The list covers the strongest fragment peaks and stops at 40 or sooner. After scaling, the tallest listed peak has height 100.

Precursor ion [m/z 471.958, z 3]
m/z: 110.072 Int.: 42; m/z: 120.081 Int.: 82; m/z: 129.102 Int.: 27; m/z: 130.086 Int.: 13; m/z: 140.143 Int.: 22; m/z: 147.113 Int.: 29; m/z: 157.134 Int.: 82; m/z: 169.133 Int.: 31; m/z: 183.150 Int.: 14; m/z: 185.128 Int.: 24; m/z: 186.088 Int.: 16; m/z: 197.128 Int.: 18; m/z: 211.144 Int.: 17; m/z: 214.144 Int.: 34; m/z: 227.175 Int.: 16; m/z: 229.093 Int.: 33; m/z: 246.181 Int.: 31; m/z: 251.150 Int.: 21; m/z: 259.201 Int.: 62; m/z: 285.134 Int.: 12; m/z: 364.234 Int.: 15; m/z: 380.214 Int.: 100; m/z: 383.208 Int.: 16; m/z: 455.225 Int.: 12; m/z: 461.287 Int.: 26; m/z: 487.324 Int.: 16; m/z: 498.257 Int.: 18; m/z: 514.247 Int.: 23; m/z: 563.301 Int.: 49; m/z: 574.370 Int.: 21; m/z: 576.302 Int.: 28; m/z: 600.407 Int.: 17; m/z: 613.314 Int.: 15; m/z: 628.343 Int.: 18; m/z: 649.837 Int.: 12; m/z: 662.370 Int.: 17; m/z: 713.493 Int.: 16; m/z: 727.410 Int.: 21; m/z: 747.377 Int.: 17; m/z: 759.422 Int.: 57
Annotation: 147.113 [y1 +K], 628.343 [y6], 727.410 [y7 +V], 211.144 [b2 +LP], 574.370 [b5 +LLH], 129.102 [y1-H2O], 130.086 [y1-NH3], 455.225 [y4-NH3], 183.150 [a2], 110.072 [Imm-H]
Potential peptides: {"LPLLHIVGVPNNK": "90%"}
Modified residues: none
Molecular formula: C66H112N18O16
Explained intensity: 19%
Cleavages seen: 5 of 12
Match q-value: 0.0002
Residues the ladder does not order: L1-P2, L3-H5, G8-N12

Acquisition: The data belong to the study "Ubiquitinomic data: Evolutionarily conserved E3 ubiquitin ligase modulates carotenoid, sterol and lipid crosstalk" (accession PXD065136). The sample under study is from Phaffia rhodozyma. Peptides were produced with trypsin as the protease. MS2 spectra: HCD, acquired on Q Exactive HF-X.